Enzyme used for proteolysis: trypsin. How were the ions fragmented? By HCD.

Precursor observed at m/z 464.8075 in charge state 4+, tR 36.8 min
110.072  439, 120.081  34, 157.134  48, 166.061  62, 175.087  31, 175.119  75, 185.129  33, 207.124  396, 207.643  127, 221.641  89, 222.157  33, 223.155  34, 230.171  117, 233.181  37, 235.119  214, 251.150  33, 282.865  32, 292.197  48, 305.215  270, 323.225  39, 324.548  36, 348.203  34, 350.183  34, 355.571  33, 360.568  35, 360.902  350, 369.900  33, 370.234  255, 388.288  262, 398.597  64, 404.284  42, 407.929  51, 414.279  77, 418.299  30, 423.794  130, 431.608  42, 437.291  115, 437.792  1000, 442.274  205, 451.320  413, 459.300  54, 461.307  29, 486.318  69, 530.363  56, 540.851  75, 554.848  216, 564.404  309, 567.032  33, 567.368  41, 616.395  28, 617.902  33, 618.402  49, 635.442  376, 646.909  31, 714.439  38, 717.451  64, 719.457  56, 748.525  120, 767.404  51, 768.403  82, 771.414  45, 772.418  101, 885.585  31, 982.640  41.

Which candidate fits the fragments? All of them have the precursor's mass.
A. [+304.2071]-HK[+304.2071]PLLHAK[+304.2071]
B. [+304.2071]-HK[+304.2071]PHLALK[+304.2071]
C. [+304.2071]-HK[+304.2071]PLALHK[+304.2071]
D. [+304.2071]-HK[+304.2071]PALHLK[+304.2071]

Answer: B
Count the b and y ions that match: 9 for A, 17 for B, 9 for C and 12 for D.

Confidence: high
Ions assigned:
110.072	imm. H
157.134	internal LA-CO
185.129	internal LA
207.124	internal PH-CO
221.641	b1++
223.155	internal HL-CO
235.119	internal PH
251.150	internal HL
292.197	b2+++
305.215	whole tag
324.548	b3+++
348.203	internal PHL
370.234	b4+++
407.929	b5+++
414.279	a1
431.608	b6+++
437.792	b2++
442.274	b1
451.320	y1
486.318	b3++
530.363	internal K[+304.2071]P
554.848	b4++
564.404	y2
635.442	y3
646.909	b6++
748.525	y4
885.585	y5
982.640	y6